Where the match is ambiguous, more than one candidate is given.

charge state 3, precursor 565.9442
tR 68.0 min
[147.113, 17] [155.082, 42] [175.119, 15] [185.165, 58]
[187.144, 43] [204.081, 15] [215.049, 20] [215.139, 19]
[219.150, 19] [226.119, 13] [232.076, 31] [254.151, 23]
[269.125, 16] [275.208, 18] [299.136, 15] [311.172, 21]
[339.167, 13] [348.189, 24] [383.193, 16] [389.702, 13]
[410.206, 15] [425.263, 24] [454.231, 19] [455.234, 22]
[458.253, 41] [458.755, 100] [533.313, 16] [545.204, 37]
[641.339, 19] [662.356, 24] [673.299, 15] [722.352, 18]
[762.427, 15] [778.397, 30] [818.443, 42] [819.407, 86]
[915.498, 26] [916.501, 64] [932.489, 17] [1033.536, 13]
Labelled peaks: 147.113 y1+ +K, 275.208 y2+ +K, 722.352 y6+, 819.407 y7+ +P, 410.206 y7++, 932.489 y8+ +L, 1033.536 y9+ +T, 232.076 b2+ +AC(cam), 204.081 a2+, 299.136 internal-PSN, 545.204 internal-PSNMD, 673.299 internal-PSNMDK
Leading candidate: AC(cam)FVNATLPSNMDKK
Reliability: 99%
Next best: none close
Modifications: carbamidomethylation on C2; Chemical formula: C72H118N20O23S2; Error: -0.7 ppm; Intensity explained: 27%; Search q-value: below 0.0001; Protein's organism: Fusobacterium nucleatum; Order taken from the database: A1-C2, F3-A6, S10-D13

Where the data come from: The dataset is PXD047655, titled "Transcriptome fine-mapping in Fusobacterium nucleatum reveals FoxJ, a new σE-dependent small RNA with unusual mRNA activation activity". Sample source (organism): Fusobacterium nucleatum subsp. nucleatum ATCC 23726. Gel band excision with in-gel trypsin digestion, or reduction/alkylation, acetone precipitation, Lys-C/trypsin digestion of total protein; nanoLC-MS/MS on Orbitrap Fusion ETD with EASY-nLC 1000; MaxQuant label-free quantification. Conditions of this sample: strain: ATCC 23726; material: cells; genome: NZ_CP028109.1. Protein cleavage by trypsin. How were the spectra acquired? On Orbitrap Fusion, using HCD.